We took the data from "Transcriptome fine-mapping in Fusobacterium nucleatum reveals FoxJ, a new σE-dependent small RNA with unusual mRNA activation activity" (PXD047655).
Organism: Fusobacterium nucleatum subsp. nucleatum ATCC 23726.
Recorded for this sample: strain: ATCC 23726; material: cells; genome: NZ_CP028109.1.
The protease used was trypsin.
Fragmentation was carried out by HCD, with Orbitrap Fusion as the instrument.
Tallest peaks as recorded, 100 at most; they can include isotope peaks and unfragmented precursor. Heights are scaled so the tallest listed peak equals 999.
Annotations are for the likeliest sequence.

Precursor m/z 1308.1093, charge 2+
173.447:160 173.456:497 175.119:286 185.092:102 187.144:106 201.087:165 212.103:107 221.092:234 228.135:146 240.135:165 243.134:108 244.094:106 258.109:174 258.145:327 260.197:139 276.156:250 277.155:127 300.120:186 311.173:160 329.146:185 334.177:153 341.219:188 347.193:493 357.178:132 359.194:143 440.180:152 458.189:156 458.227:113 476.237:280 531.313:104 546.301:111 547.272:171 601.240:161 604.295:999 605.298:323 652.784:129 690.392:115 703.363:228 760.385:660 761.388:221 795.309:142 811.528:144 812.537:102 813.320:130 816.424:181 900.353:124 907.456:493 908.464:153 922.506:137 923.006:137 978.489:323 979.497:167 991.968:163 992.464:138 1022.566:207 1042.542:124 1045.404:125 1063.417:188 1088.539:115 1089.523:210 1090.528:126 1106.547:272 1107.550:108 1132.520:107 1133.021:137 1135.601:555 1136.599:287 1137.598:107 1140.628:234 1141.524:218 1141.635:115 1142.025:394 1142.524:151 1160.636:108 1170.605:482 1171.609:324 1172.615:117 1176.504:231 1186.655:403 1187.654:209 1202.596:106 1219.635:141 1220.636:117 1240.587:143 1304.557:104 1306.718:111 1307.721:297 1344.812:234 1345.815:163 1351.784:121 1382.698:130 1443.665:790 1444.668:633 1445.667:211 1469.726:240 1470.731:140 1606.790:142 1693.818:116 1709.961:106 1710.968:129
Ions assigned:
276.156 y2+
347.193 y3+
476.237 y4+
547.272 y5+
604.295 y6+
703.363 y7+
760.385 y8+
907.456 y9+
978.489 y10+
1106.547 y11+
1219.635 y12+
1382.698 y13+
1469.726 y14+
1606.790 y15+
1693.818 y16+
991.968 y19++
1141.524 y22++
221.092 b2+
334.177 b3+
258.145 y2-H2O+
458.227 y4-H2O+
1088.539 y11-H2O+
1089.523 y11-NH3+
1132.520 y22-H2O++
228.135 VGA internal
258.109 GAE internal
300.120 PSN(+0.98) internal
329.146 GAEA internal
357.178 VGAE internal
458.189 PSN(+0.98)GT internal
605.298 y6+ M+1
761.388 y8+ M+1
908.464 y9+ M+1
979.497 y10+ M+1
992.464 y19++ M+1
1090.528 y11-NH3+ M+1
1107.550 y11+ M+1
1133.021 y22-H2O++ M+1
1142.025 y22++ M+1
1142.524 y22++ M+2
1220.636 y12+ M+1
1470.731 y14+ M+1
Peptide candidates:
1) YGIPSN(+0.98)GTMSHSYIQAFGVGAEAEK 95%
Modified residues: deamidation on N6
Molecular formula: C115H171N29O39S
Monoisotopic mass: 2614.2010 Da
Mass error: +1.2 ppm
Share of listed intensity explained: 46%
Bond coverage: 18 of 24
Organism: Fusobacterium nucleatum
Precursor neutral mass: 2614.204 Da